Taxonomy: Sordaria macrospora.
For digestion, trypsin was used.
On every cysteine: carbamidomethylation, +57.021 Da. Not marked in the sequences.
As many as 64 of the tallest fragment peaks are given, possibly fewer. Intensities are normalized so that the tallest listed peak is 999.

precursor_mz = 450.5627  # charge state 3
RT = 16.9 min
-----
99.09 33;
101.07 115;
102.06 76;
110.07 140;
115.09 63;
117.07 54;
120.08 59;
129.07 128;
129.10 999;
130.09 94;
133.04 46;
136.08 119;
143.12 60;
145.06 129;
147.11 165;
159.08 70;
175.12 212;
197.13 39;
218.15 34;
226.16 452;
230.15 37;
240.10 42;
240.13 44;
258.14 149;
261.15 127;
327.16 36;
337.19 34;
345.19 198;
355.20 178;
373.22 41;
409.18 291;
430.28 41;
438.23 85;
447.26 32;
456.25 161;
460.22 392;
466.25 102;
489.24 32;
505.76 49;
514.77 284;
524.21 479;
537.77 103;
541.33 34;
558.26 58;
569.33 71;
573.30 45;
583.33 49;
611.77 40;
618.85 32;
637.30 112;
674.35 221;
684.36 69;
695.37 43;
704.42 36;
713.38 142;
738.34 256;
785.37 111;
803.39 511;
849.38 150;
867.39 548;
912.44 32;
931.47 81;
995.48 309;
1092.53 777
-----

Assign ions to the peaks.
y1 +R = 175.12 | y3 +SM(+15.99) = 409.18 | y4 +D = 524.21 | y5 +L = 637.30 | y6 +T = 738.34 | y7 +E = 867.39 | y8 +K = 995.48 | y9 +P = 1092.53 | b2 +SG = 145.06 | b3 +I = 258.14 | b4 +P = 355.20 | b7 +KET = 713.38 | y3-CH4SO = 345.19 | y4-CH4SO = 460.22 | y5-CH4SO = 573.30 | y6-CH4SO = 674.35 | y7-CH4SO = 803.39 | y7-H2O = 849.38 | y8-H2O++ = 489.24 | y9-H2O++ = 537.77 | b3-H2O = 240.13 | b4-H2O = 337.19 | b7-H2O = 695.37 | b10-H2O++ = 505.76 | a2 = 117.07 | a3 = 230.15 | internal PK = 226.16 | internal PKET = 456.25 | internal PKETL = 569.33 | internal PKETLD = 684.36 | imm. E = 102.06

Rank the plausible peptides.
  SGIPKETLDSM(+15.99)R, 99%

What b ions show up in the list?
b2, b3, b4 and b7.

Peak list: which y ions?
y1, y3, y4, y5, y6, y7, y8 and y9.